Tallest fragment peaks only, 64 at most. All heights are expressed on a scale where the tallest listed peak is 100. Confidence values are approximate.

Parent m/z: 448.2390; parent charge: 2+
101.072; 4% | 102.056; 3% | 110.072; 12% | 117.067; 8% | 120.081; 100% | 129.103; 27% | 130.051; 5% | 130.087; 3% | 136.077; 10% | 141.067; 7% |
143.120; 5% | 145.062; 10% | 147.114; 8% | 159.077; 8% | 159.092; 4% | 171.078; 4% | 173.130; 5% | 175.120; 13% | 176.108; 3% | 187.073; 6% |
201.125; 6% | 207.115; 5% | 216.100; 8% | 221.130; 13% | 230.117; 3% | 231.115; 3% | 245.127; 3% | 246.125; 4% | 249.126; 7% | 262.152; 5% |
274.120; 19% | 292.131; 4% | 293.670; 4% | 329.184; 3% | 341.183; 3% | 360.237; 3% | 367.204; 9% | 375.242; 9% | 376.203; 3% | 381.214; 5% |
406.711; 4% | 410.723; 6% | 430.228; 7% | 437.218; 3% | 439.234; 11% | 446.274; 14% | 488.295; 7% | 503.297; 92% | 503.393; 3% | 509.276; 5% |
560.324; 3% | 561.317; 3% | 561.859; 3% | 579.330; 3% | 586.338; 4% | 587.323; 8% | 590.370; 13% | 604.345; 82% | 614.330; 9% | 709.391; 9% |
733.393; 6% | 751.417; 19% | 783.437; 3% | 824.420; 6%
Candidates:
* GSFTGALSR | very strong
Formula: C38H62N12O13
Intensity explained: 68%
Backbone bonds with an ion: 6 of 8
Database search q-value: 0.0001
Source protein: DNA-binding transcriptional regulator NtrC (DEACI_1548, A0A8S0Y349)
Neutral mass: 894.463 Da
Order not fixed by the main ion series: G1-S2, A6-L7
Ions assigned: y1 175.120, y2 262.152, y4 446.274, y5 503.297, y6 604.345, y7 751.417, b2 145.062, b3 292.131, y2-NH3 245.127, y6-H2O 586.338, y6-NH3 587.323, y6-H2O^2 293.670, y7-H2O^2 367.204, y8-H2O^2 410.723, b3-H2O 274.120, a2 117.067, precursor-H2O^2 439.234, internal TG-H2O 141.067, internal TG 159.077, internal LS-CO 173.130, internal LS 201.125, internal FT-CO 221.130, internal TGA 230.117, internal FT-H2O 231.115, internal FT 249.126, internal GALS 329.184, Imm-F 120.081

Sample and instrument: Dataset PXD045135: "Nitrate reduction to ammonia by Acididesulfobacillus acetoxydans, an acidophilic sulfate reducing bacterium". The origin of the sample is Acididesulfobacillus acetoxydans. Enzymatic digestion was performed using trypsin. Precursors were fragmented using HCD; instrument: Orbitrap Exploris 480.